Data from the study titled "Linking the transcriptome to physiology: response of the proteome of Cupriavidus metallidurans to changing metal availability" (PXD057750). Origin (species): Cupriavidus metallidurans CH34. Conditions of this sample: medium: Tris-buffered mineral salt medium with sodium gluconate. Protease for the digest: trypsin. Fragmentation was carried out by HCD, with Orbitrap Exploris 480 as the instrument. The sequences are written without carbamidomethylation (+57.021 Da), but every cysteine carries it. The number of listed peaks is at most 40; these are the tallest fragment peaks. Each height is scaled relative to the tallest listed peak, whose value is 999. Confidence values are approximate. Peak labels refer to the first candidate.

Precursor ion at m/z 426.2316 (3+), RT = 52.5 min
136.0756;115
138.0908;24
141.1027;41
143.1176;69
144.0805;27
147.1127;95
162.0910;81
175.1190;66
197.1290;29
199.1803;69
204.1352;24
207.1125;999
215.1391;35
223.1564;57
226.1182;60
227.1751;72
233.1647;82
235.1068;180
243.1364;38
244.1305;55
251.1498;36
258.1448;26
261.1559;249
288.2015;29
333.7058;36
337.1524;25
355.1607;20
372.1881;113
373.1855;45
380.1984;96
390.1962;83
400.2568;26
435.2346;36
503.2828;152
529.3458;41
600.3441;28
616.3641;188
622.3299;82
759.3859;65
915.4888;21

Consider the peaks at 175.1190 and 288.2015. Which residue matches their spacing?
Between the peaks lies a gap of 113.0825, matching leucine or isoleucine (L/I), for which the residue mass is 113.0841.

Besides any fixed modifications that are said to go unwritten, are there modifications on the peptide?
Nope.

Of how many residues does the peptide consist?
The peptide has 11 residues.

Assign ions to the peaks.
175.1190 (y1), 288.2015 (y2), 622.3299 (y5), 759.3859 (y6), 380.1984 (y6^2), 915.4888 (y8), 261.1559 (b2), 233.1647 (a2), 258.1448 (TGV internal), 136.0756 (imm(Y))

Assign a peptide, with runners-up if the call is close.
LFTGVHGNYIR (confidence 0.85) or LFTGVHGNYLR (confidence 0.10)
I/L variants: identical fragment masses.

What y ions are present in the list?
y1, y2, y5, y6 and y8.

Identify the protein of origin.
2-nitropropane dioxygenase (nppD, Q1LRW8), residues 241 to 251 (other genes whose proteins hold it: 1).

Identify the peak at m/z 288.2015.
The peak at m/z 288.2015 is assigned to y2, which represents the last 2 residues (IR), charge 1+.